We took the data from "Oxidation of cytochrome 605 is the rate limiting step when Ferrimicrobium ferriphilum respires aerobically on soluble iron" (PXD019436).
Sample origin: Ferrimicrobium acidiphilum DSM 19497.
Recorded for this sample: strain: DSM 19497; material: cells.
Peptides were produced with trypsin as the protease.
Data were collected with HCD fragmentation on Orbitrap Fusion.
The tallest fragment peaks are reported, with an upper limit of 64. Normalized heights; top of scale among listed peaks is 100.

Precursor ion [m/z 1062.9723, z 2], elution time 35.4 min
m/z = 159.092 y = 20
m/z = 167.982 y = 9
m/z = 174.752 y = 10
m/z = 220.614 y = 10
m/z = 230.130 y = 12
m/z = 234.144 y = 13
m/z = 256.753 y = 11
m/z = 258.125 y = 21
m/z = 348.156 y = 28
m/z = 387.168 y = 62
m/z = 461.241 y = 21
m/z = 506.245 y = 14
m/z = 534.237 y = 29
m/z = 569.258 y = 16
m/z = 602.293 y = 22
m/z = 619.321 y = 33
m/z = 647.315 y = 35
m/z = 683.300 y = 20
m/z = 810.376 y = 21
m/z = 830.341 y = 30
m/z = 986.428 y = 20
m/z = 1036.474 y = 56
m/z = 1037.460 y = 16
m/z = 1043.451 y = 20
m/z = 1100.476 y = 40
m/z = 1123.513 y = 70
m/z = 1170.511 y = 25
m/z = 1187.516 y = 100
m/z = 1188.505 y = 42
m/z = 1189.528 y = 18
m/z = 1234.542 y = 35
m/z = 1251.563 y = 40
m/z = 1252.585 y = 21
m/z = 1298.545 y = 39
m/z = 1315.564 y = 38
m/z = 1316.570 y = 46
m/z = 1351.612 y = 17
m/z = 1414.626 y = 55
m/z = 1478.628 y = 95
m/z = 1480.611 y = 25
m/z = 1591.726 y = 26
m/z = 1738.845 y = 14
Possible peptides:
- WAEFLYQSGGGVM(ox)NSTM(ox)SK | near certain, 99%
Precursor error: +0.4 ppm | Share of listed intensity explained: 78% | Bond coverage: 13 of 18
Peak labels:
- 1187.516: y12+
- 1478.628: y14+
- 1123.513: y12-CH4SO+
- 387.168: b3+
- 1036.474: y11-CH4SO+
- 1414.626: y14-CH4SO+
- 1316.570: y13+ isotope
- 1100.476: y11+
- 1251.563: y13-CH4SO+
- 1298.545: y13-NH3+
- 1315.564: y13+
- 647.315: b5+
- 619.321: a5+
- 830.341: y7+
- 534.237: b4+
- 348.156: internal-AEF
- 1591.726: y15+
- 258.125: b2+
- 810.376: b6+
- 461.241: internal-AEFL
- 1043.451: y10+
- 159.092: imm(W)
- 683.300: y6+
- 986.428: y9+
- 569.258: y5+
- 234.144: y2+
- 230.130: a2+